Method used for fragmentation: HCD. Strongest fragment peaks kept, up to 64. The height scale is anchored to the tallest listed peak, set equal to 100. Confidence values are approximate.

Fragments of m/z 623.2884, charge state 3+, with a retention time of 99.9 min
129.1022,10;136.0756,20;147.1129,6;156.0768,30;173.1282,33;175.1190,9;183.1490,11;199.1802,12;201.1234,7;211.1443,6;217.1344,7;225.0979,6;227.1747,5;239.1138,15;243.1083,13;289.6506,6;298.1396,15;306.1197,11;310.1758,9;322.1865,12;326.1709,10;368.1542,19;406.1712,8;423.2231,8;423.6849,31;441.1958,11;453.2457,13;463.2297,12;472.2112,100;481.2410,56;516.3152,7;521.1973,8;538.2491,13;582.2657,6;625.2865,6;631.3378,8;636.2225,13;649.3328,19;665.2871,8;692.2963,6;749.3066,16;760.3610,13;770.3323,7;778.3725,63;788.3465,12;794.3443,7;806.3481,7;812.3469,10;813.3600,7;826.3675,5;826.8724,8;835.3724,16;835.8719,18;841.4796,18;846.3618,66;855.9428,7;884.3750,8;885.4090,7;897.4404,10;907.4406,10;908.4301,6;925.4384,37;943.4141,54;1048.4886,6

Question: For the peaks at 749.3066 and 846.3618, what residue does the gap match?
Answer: Gap of 97.0552 observed, consistent with residue mass 97.0528 for proline (P).

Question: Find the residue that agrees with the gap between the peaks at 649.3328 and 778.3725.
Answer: gap=129.0397; residue=glutamate (E); residue mass=129.0426

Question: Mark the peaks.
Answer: imm(Y) (136.0756), y1 (156.0768), internal IP-CO (183.1490), internal IP (211.1443), y2-H2O (225.0979), b2 (239.1138), y2 (243.1083), b5++ (289.6506), internal PAE (298.1396), internal PLD (326.1709), b3 (368.1542), y3 (406.1712), internal PPLD (423.2231), y7++ (423.6849), internal PLDD (441.1958), a4 (453.2457), b8++ (463.2297), y8++ (472.2112), b4 (481.2410), y4 (521.1973), internal PPLDD (538.2491), y5 (636.2225), b6 (649.3328), y6 (749.3066), b7-H2O (760.3610), b7 (778.3725), y7 (846.3618), a8 (897.4404), b8 (925.4384), y8 (943.4141)

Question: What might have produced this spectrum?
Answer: HTEIPAEFPPLDDYSH - 99%